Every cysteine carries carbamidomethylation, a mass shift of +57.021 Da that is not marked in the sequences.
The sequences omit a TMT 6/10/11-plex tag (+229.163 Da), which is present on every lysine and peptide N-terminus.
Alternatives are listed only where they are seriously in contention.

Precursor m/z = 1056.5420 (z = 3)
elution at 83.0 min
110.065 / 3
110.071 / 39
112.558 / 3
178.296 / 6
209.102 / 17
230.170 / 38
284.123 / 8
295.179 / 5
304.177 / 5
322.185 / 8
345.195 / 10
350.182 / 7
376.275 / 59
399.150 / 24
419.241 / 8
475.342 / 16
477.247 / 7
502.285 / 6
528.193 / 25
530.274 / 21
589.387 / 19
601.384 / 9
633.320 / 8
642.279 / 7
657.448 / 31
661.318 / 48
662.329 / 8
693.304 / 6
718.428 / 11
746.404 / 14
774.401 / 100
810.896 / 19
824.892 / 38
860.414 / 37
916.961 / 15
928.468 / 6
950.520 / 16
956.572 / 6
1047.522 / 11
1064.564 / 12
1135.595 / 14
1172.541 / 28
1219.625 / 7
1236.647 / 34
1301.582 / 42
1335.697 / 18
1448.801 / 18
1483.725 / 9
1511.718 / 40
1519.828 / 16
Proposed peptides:
1. DGQMLPGEDEPLHALVTANTMENVK | 99%
Modified residues: only the fixed ones; Molecular formula: C130[13C]8H225N33[15N]2O45S2; Calculated monoisotopic mass: 3166.6044 Da; Mass error: -0.1 ppm; Explained intensity: 88%; Bond coverage: 19 of 24; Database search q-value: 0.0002; Neutral mass: 3166.604 Da; Residues whose order the peaks leave open: G2-Q3, P6-G7, E8-D9, P11-L12, T20-M21
Fragment matches:
* 110.071 = Imm-H
* 209.102 = int HA
* 230.170 = cleaved tag
* 284.123 = int PGE
* 322.185 = int LHA
* 345.195 = b1
* 376.275 = y1
* 399.150 = int PGED
* 419.241 = int PLHA
* 475.342 = y2
* 477.247 = int EPLH
* 502.285 = a3
* 528.193 = int PGEDE
* 530.274 = b3
* 589.387 = y3
* 633.320 = a4
* 661.318 = b4
* 718.428 = y4
* 746.404 = a5
* 774.401 = b5
* 824.892 = b13++
* 860.414 = b14++
* 916.961 = b15++
* 928.468 = b7
* 950.520 = y6
* 1047.522 = y7-NH3
* 1064.564 = y7
* 1135.595 = y8
* 1172.541 = b9
* 1219.625 = y9-NH3
* 1236.647 = y9
* 1301.582 = b10
* 1335.697 = y10
* 1448.801 = y11
* 1483.725 = a12
* 1511.718 = b12
* 1519.828 = y12

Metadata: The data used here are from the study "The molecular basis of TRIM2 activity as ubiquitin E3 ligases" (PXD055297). Species listed for the study: Homo sapiens and Mus musculus. The sample: method: TMT isobaric labelling, high pH reversed-phase fractionation, nanoLC-MS/MS DDA; fraction: fraction 10. The peptides come from proteins digested with trypsin. Dissociation method: HCD.